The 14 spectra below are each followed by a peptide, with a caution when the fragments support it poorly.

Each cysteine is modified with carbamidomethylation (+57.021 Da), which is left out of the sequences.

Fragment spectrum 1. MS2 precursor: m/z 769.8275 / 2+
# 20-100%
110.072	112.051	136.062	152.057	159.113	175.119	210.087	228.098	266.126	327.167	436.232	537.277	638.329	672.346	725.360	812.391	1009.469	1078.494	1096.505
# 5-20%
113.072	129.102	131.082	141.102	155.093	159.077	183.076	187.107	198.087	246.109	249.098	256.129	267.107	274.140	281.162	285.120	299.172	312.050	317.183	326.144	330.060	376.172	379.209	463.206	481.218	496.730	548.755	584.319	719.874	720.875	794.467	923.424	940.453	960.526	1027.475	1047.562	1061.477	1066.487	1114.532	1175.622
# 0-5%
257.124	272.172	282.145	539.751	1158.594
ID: ASSVS(ph)SQSSTTGGFR [55%]; or ASSVSS(ph)QSSTTGGFR [40%]
Observed mass: 1537.640 Da
Assigned peaks (first sequence): 228.10 [b3-H2O], 812.39 [y8], 1096.51 [y11-H3PO4], 725.36 [y7], 175.12 [y1], 436.23 [y4], 638.33 [y6], 1009.47 [y10-H2O], 537.28 [y5], 327.17 [b4-H2O], 159.08 [b2], 940.45 [y9], 246.11 [b3], 256.13 [int(SSV-H2O)], 131.08 [a2], 923.42 [y9-NH3], 548.76 [y11-H3PO4²⁺], 379.21 [y3], 274.14 [int(SSV)], 1027.48 [y10]

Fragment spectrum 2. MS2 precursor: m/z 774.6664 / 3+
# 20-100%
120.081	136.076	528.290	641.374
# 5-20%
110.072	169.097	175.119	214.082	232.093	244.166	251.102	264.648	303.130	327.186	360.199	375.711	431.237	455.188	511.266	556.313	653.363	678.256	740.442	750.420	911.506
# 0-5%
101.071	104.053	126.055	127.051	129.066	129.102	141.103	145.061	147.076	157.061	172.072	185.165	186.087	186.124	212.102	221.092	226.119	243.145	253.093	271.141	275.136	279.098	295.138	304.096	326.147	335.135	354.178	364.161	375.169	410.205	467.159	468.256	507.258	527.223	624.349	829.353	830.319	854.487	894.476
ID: SSGAST(ph)PNYGMDYGNVLPAGQR [45%]; or SSGASTPNYGMDY(ph)GNVLPAGQR [20%]; or SSGAS(ph)TPNYGMDYGNVLPAGQR [15%]; or SSGASTPNY(ph)GMDYGNVLPAGQR [10%]
Observed mass: 2320.977 Da
Assigned peaks (first sequence): 528.29 [y5], 136.08 [immonium Y], 641.37 [y6], 264.65 [y5²⁺], 175.12 [y1], 431.24 [y4], 911.51 [y9], 511.27 [y5-NH3], 740.44 [y7], 214.08 [b3-H2O], 303.13 [b4], 232.09 [b3], 251.10 [int(DY-CO)], 360.20 [y3], 678.26 [int(PNYGMD)], 169.10 [int(PA)], 172.07 [int(GN)], 854.49 [y8], 212.10 [int(PN)], 226.12 [int(PAG)], 894.48 [y9-NH3], 141.10 [int(PA-CO)], 275.14 [a4], 335.14 [int(NYG)], 104.05 [immonium M], 271.14 [int(GNV)], 101.07 [immonium Q], 354.18 [int(PAGQ)], 145.06 [int(SG)], 186.09 [int(GQ)], 467.16 [int(YGMD)], 375.17 [int(PNY)], 279.10 [int(DY)], 129.07 [int(GA)], 127.05 [int(SG-H2O)], 221.09 [int(YG)], 304.10 [int(GMD)], 157.06 [b2-H2O], 624.35 [y6-NH3], 147.08 [a2]

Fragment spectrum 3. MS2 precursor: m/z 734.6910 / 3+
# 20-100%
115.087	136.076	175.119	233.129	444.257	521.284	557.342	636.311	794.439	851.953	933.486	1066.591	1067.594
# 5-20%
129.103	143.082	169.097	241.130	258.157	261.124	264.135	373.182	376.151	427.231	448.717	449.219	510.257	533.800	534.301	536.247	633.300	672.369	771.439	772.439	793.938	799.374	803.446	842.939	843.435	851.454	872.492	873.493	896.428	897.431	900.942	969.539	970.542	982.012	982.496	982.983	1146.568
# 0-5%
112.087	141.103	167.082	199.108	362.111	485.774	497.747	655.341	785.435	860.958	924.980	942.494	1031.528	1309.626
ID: AAPYDTRPPS(ph)PPTVDIPATR [90%]; or AAPYDT(ph)RPPSPPTVDIPATR [10%]
Modifications: phosphorylation on S10 | Observed mass: 2201.051 Da
Assigned peaks (first sequence): 557.34 [y5], 444.26 [y4], 115.09 [a2], 1066.59 [y10], 136.08 [immonium Y], 175.12 [y1], 376.15 [int(PYD)], 143.08 [b2], 672.37 [y6], 427.23 [y4-NH3], 793.94 [y15-H3PO4²⁺], 633.30 [int(PYDTR)], 258.16 [y2-H2O], 533.80 [y10²⁺], 970.54 [y9+i], 969.54 [y9], 373.18 [int(DTR)], 851.45 [y16-H3PO4²⁺], 771.44 [y7], 536.25 [int(YDTR)], 510.26 [int(PPTVD)], 873.49 [y8+i], 872.49 [y8], 655.34 [y6-NH3], 112.09 [immonium R-NH3], 362.11 [int(PPS(ph))]

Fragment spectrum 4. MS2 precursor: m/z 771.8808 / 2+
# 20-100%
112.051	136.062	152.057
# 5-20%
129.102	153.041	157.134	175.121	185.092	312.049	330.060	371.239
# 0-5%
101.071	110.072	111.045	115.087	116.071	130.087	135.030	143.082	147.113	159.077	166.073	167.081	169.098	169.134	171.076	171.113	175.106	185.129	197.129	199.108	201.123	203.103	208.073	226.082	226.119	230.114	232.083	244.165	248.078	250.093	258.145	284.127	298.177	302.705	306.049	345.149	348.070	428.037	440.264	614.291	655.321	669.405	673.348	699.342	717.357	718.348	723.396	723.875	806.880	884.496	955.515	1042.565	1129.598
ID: TTISSASQTKS(ph)PVR [85%]; or other [15%]
Modifications: phosphorylation on S11 | Observed mass: 1541.747 Da
Assigned peaks: 175.12 [y1], 371.24 [y3], 185.09 [b2-H2O], 203.10 [b2], 440.26 [y4-H3PO4], 1129.60 [y11-H3PO4], 101.07 [immonium Q], 298.18 [b3-H2O], 884.50 [y8-H3PO4], 1042.57 [y10-H3PO4], 669.41 [y6-H3PO4], 175.11 [a2], 614.29 [y11²⁺], 955.52 [y9-H3PO4]

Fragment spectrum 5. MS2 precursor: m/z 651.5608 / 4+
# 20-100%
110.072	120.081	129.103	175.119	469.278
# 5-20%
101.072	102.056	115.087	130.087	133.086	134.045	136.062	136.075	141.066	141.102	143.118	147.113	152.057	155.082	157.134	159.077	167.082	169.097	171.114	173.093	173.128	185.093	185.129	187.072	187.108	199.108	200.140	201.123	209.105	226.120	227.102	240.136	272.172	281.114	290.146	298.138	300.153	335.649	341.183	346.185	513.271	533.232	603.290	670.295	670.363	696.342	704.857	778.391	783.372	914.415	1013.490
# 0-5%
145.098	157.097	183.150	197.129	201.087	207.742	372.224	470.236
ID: AKSPEPAES(ph)ASEDELKEQKPPQK [60%]; or AKSPEPAESAS(ph)EDELKEQKPPQK [20%]; or AKS(ph)PEPAESASEDELKEQKPPQK [10%]
Observed mass: 2602.214 Da
Assigned peaks (first sequence): 129.10 [y1-H2O], 469.28 [y4], 102.06 [immonium E], 147.11 [y1], 200.14 [b2], 130.09 [y1-NH3], 341.18 [b7²⁺], 513.27 [b5], 101.07 [immonium Q], 670.36 [y11²⁺], 372.22 [y3]

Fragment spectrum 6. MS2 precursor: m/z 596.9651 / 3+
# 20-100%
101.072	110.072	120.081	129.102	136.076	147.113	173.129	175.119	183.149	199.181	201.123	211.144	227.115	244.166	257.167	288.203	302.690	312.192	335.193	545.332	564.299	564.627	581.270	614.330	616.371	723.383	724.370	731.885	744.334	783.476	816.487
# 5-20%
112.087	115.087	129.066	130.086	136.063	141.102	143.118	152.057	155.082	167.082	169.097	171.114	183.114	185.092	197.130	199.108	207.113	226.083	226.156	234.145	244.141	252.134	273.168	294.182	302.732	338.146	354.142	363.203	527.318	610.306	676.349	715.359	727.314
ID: SS(ph)TNLNYLSLAPLTSK [35%]; or SST(ph)NLNYLSLAPLTSK [20%]; or S(ph)STNLNYLSLAPLTSK [15%]; or SSTNLNY(ph)LSLAPLTSK [15%]; or other [15%]
Observed mass: 1787.873 Da
Assigned peaks (first sequence): 136.08 [immonium Y], 545.33 [y5], 564.30 [parent-H3PO4³⁺], 129.10 [y1-H2O], 335.19 [y3], 816.49 [y8], 616.37 [y6], 147.11 [y1], 312.19 [int(PLT)], 130.09 [y1-NH3], 234.15 [y2], 273.17 [y5²⁺], 294.18 [int(PLT-H2O)], 527.32 [y5-H2O]

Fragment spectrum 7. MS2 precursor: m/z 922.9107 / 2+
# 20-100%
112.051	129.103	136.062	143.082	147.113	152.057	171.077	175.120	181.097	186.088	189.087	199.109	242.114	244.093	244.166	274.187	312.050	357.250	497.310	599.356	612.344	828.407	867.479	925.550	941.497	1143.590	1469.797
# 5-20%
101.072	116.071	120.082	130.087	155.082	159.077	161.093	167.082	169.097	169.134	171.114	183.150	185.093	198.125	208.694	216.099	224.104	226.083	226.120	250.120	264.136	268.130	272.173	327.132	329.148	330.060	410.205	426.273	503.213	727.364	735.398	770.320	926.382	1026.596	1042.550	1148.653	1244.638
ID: STANETTTLTDDAS(ph)PIK [99%]
Modifications: phosphorylation on S14 | Observed mass: 1843.807 Da
Assigned peaks: 171.08 [b2-H2O], 129.10 [y1-H2O], 242.11 [b3-H2O], 497.31 [y5-H3PO4], 357.25 [y3], 828.41 [y8-H3PO4], 189.09 [b2], 1143.59 [y11-H3PO4], 147.11 [y1], 941.50 [y9-H3PO4], 1042.55 [y10-H3PO4], 161.09 [a2], 1244.64 [y12-H3PO4], 727.36 [y7-H3PO4], 130.09 [y1-NH3], 503.21 [b5], 926.38 [y8], 426.27 [y4-H3PO4]

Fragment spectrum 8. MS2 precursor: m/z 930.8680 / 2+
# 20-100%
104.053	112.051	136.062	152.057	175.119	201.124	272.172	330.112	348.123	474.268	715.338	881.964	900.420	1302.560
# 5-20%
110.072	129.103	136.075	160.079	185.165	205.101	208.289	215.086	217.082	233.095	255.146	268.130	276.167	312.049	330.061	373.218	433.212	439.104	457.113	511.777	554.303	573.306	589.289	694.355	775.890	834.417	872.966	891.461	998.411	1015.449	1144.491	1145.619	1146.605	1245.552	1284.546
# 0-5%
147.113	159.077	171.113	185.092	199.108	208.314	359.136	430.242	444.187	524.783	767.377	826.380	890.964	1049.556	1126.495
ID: MTDIGTEDGQGS(ph)DTTPR [99%]
Modifications: phosphorylation on S12 | Observed mass: 1859.721 Da
Assigned peaks: 348.12 [b3], 272.17 [y2], 104.05 [immonium M], 330.11 [b3-H2O], 900.42 [y9-H3PO4], 715.34 [y7-H3PO4], 474.27 [y4], 1302.56 [y13-H3PO4], 175.12 [y1], 1015.45 [y10-H3PO4], 233.10 [b2], 205.10 [a2], 373.22 [y3], 215.09 [b2-H2O], 217.08 [int(TD)], 589.29 [y5], 1144.49 [y11-H3PO4], 255.15 [y2-NH3], 159.08 [int(GT)], 171.11 [int(IG)], 199.11 [int(TP)]

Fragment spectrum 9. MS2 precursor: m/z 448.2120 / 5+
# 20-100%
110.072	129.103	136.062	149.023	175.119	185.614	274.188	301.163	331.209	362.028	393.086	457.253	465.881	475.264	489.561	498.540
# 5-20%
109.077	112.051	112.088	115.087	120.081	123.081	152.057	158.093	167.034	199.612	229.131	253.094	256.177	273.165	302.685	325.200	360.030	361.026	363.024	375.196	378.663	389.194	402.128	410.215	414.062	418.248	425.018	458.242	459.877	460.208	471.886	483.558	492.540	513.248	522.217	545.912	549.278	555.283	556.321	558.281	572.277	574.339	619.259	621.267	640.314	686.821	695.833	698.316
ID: RVS(ph)GSGGGHGTAHHDAVVGSGVR [65%]; or RVSGS(ph)GGGHGTAHHDAVVGSGVR [30%]
Observed mass: 2236.024 Da
Assigned peaks (first sequence): 110.07 [immonium H], 475.26 [y5], 274.19 [y2], 498.54 [b15³⁺], 175.12 [y1], 331.21 [y3], 457.25 [y5-H2O], 522.22 [b16³⁺], 253.09 [int(HD)], 120.08 [b2-NH3²⁺], 158.09 [y1-NH3], 640.31 [b8-H3PO4], 572.28 [b13-H3PO4²⁺], 112.09 [immonium R-NH3], 556.32 [y6-H2O], 229.13 [y5-H2O²⁺], 698.32 [b15-H3PO4²⁺], 325.20 [b3-H3PO4], 389.19 [b9-H3PO4²⁺], 621.27 [b13²⁺], 458.24 [y5-NH3], 256.18 [b2]

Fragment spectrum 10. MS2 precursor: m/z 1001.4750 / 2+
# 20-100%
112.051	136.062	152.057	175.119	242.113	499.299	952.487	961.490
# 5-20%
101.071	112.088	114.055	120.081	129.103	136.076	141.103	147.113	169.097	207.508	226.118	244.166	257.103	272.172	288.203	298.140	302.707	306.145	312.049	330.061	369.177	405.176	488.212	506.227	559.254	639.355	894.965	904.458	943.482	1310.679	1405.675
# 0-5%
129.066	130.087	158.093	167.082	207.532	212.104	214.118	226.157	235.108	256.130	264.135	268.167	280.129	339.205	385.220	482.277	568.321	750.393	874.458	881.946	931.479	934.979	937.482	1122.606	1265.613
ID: (ac)-AQYTASTGSSLRAS(ph)PNLR [99%]
Modifications: acetylation on the N-terminus and phosphorylation on S14 | Observed mass: 2000.935 Da
Assigned peaks: 952.49 [parent-H3PO4²⁺], 242.11 [b2], 499.30 [y4], 175.12 [y1], 114.06 [b1], 488.21 [b4-H2O], 405.18 [b3], 101.07 [immonium Q], 1405.68 [b14-H3PO4], 559.25 [b5-H2O], 639.36 [y6-H3PO4], 288.20 [y2], 112.09 [immonium R-NH3], 506.23 [b4], 136.08 [immonium Y], 568.32 [y5-H3PO4], 750.39 [y15-H3PO4²⁺], 158.09 [y1-NH3], 482.28 [y4-NH3], 1265.61 [b12], 385.22 [y3-NH3], 214.12 [a2], 212.10 [int(PN)]

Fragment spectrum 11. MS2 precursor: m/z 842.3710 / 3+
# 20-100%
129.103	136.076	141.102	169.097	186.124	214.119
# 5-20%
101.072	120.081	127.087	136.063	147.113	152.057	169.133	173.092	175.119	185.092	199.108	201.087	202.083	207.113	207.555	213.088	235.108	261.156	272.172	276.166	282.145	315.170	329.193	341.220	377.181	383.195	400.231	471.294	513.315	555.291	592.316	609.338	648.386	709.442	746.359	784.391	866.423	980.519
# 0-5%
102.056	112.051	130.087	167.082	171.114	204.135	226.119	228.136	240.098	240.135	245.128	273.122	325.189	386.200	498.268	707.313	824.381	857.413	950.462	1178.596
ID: NVYASNLAETDAGTANKS(ph)S(ph)PLGGK [80%]; or other [20%]
Observed mass: 2524.091 Da
Assigned peaks: 186.12 [a2], 214.12 [b2], 136.08 [immonium Y], 129.10 [y1-H2O], 261.16 [y3], 471.29 [y5], 377.18 [b3], 147.11 [y1], 228.14 [int(LGG)], 102.06 [immonium E], 204.14 [y2], 325.19 [int(PLGG)], 707.31 [y7-H3PO4], 130.09 [y1-NH3], 273.12 [int(ASN)]

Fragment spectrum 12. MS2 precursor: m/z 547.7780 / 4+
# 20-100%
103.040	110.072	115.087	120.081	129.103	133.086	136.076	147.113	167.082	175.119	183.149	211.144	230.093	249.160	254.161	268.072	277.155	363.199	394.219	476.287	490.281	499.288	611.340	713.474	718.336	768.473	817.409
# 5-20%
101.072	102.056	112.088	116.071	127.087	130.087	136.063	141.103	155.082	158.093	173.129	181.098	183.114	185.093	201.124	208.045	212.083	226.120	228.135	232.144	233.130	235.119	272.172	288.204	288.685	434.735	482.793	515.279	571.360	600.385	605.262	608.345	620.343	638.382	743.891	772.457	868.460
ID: RPAS(ph)PLPPRDSVNSSAITSR [85%]; or other [15%]
Modifications: phosphorylation on S4 | Observed mass: 2187.083 Da
Assigned peaks: 175.12 [y1], 363.20 [y3], 254.16 [b2], 476.29 [y4], 394.22 [b4-H3PO4], 817.41 [y8-H2O], 112.09 [immonium R-NH3], 158.09 [y1-NH3], 743.89 [y14²⁺]

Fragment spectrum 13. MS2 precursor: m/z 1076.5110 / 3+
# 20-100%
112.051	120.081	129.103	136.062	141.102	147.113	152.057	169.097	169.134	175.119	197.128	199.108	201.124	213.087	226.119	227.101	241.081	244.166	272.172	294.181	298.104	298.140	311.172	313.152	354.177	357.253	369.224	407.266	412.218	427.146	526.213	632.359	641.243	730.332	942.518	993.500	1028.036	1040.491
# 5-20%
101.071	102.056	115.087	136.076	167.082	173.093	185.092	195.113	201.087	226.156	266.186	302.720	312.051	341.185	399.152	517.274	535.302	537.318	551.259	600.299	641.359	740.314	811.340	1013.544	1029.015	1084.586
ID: SDPEPQQQS(ph)PPLPSPPVLAAAPVNPPS(ph)PPR [60%]; or SDPEPQQQSPPLPS(ph)PPVLAAAPVNPPS(ph)PPR [15%]; or S(ph)DPEPQQQSPPLPSPPVLAAAPVNPPS(ph)PPR [10%]
Observed mass: 3226.511 Da
Assigned peaks (first sequence): 369.22 [y3], 942.52 [y9-H3PO4], 175.12 [y1], 272.17 [y2], 294.18 [int(PPV)], 1040.49 [y9], 407.27 [int(PPVL)], 730.33 [y6], 526.21 [b5], 311.17 [int(PVN)], 354.18 [int(PQQ)], 1084.59 [y11-H3PO4], 1013.54 [y10-H3PO4], 535.30 [y5-H3PO4], 102.06 [immonium E], 101.07 [immonium Q]

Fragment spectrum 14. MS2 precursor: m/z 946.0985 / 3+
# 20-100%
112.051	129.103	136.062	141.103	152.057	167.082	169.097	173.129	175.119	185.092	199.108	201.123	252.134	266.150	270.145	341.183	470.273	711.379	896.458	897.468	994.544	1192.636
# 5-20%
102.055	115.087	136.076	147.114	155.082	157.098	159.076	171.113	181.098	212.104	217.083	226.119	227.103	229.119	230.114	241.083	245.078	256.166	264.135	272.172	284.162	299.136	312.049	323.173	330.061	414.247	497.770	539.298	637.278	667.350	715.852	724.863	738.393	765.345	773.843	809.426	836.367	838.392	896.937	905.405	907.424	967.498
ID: AGTGDS(ph)KVTT(ph)PEPATAPTPSVPAEAPAR [35%]; or AGTGDSKVT(ph)T(ph)PEPATAPTPSVPAEAPAR [25%]; or AGTGDS(ph)KVT(ph)TPEPATAPTPSVPAEAPAR [10%]; or AGTGDSKVTT(ph)PEPAT(ph)APTPSVPAEAPAR [10%]; or other [20%]
Observed mass: 2835.274 Da
Assigned peaks (first sequence): 711.38 [y7], 1192.64 [y12], 252.13 [int(PAT-H2O)], 270.15 [int(PAT)], 175.12 [y1], 341.18 [int(PATA)], 266.15 [int(PSV-H2O)], 414.25 [y4], 230.11 [b3], 773.84 [b16-H3PO4²⁺], 212.10 [b3-H2O], 497.77 [y10²⁺], 102.06 [immonium E], 284.16 [int(PSV)]

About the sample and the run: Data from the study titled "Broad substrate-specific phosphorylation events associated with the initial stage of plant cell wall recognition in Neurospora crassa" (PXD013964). The sample is from Neurospora crassa. Protease for the digest: trypsin. MS used: Q Exactive.